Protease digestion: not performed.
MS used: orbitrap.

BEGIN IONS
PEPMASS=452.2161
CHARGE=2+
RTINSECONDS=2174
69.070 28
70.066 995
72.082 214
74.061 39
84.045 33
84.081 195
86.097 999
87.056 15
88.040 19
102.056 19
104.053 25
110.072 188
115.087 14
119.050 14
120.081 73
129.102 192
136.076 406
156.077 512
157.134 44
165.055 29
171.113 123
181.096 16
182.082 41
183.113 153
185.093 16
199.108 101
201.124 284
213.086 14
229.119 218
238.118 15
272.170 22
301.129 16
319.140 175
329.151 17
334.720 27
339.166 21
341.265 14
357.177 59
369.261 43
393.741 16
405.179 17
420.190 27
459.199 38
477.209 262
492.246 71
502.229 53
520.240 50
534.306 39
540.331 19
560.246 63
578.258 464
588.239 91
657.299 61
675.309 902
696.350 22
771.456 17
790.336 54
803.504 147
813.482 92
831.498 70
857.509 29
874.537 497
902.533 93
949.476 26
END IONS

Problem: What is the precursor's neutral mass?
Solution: 902.418 Da, i.e. (m/z − 1.00728) × 2.

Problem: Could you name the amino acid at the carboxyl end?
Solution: H = histidine.

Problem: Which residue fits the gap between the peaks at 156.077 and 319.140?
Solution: It works out to 163.063, which fits tyrosine (Y) (residue mass 163.063).

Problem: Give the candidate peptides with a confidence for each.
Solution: IDPTGTYH
Reliability: very high

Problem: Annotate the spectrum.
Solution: 156.077 y1 | 319.140 y2 | 420.190 y3 | 477.209 y4 | 578.258 y5 | 675.309 y6 | 790.336 y7 | 229.119 b2 | 301.129 y2-H2O | 459.199 y4-H2O | 560.246 y5-H2O | 657.299 y6-H2O | 329.151 y6-H2O 2+ | 201.124 a2 | 171.113 int(PT-CO) | 181.096 int(PT-H2O) | 185.093 int(DP-CO) | 199.108 int(PT) | 213.086 int(DP) | 357.177 int(PTGT) | 520.240 int(PTGTY) | 70.066 immonium P | 74.061 immonium T | 86.097 immonium L/I | 88.040 immonium D | 110.072 immonium H | 136.076 immonium Y

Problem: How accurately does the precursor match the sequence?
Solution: The theoretical m/z is 452.2140, which gives an error of +4.7 ppm.

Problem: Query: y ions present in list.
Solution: y1, y2, y3, y4, y5, y6 and y7.

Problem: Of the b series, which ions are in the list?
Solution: b2.